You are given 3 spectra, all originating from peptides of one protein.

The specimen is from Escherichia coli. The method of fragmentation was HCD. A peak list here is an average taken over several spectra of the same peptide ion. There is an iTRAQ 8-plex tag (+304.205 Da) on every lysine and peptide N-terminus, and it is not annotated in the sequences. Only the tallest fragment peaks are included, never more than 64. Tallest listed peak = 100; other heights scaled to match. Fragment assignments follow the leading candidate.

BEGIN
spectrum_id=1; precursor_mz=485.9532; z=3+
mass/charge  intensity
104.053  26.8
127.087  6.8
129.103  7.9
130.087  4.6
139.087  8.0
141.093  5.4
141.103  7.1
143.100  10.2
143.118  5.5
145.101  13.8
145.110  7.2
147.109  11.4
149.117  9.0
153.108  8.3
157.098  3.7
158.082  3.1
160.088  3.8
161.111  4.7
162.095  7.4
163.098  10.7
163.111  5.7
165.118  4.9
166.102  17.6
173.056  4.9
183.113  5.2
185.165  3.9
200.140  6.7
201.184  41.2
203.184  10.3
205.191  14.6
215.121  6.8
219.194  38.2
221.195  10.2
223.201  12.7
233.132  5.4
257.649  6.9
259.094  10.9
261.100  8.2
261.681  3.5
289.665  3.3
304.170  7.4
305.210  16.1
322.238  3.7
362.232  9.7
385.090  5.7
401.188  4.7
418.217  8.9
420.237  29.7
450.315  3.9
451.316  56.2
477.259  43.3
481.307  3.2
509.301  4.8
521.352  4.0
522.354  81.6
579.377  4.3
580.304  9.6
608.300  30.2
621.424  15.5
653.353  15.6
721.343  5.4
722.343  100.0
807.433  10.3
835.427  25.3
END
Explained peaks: imm. M 104.053, y2++ 261.681, whole tag 305.210, b1 420.237, y1 451.316, b2 477.259, y2 522.354, a3 580.304, b3 608.300, y3 621.424, b4 722.343, a5 807.433, b5 835.427
Possible peptides:
* DGMNLVAK	99%

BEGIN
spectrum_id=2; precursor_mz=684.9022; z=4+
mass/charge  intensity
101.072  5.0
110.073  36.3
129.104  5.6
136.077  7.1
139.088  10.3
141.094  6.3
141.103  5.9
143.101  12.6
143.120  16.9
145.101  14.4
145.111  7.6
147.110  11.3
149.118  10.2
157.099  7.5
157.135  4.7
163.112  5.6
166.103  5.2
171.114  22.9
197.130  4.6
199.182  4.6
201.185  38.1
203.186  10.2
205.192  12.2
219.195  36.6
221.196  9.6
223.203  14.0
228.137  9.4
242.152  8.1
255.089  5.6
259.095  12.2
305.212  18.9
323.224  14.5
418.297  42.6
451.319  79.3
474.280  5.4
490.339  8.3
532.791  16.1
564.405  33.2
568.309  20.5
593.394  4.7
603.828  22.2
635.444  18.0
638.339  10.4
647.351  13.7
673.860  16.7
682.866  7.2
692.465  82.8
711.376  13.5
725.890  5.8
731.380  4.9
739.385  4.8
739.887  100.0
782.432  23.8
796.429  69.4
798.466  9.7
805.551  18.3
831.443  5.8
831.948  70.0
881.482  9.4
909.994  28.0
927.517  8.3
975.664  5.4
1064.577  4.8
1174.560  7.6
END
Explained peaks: imm. H 110.073, internal VG-CO 129.104, internal GL-CO 143.120, internal VG 157.099, internal GL 171.114, internal GGL 228.137, internal GLA 242.152, whole tag 305.212, b1 418.297, y1 451.319, b7++ 532.791, y2 564.405, b8++ 568.309, b9++ 603.828, y3 635.444, b10-H2O++ 638.339, b10++ 647.351, b11-H2O++ 673.860, b11++ 682.866, y4 692.465, b12++ 711.376, b13++ 739.887, b14++ 796.429, b5 798.466, y5 805.551, b15++ 831.948, b16++ 881.482, b17++ 909.994, b6 927.517, y7 975.664, b7 1064.577
Possible peptides:
* IAPPDEHAASAGGLAVGILGALK	99%

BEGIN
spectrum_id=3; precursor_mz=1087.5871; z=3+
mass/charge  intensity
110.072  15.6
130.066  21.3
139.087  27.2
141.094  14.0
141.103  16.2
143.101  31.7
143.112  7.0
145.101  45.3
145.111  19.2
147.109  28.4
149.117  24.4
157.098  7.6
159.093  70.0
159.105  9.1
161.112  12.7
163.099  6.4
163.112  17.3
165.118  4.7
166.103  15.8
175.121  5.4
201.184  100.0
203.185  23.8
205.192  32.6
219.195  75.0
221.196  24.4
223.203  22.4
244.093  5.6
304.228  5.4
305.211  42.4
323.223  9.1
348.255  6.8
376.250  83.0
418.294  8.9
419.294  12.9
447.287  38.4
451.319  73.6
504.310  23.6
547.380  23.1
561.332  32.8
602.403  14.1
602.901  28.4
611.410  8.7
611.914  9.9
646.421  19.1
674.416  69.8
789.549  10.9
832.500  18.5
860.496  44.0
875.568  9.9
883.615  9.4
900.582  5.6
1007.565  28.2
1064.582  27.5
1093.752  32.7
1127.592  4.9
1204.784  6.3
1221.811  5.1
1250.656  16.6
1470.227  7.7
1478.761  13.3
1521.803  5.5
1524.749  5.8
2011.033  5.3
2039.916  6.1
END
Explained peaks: imm. W 159.093, internal NE 244.093, whole tag 305.211, a1 348.255, b1 376.250, a2 419.294, b2 447.287, y1 451.319, b3 504.310, y4++ 547.380, b4 561.332, y5-NH3++ 602.901, y5++ 611.410, y5++ isotope 611.914, a5 646.421, b5 674.416, a6 832.500, b6 860.496, y2 883.615, b7 1007.565, b8 1064.582, y4 1093.752, y15++ 1127.592, y5-NH3 1204.784, y5 1221.811, b9 1250.656, b17 2039.916
Possible peptides:
* AAGGLWFGWSGETGNEDQPLKK	99%

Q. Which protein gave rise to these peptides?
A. Trehalose-6-phosphate synthase (otsA, P31677).

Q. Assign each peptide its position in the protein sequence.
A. IAPPDEHAASAGGLAVGILGALK (11-33), AAGGLWFGWSGETGNEDQPLKK (34-55), DGMNLVAK (362-369).

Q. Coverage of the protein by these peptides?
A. The peptides cover 53 of the 474 residues, i.e. 11%.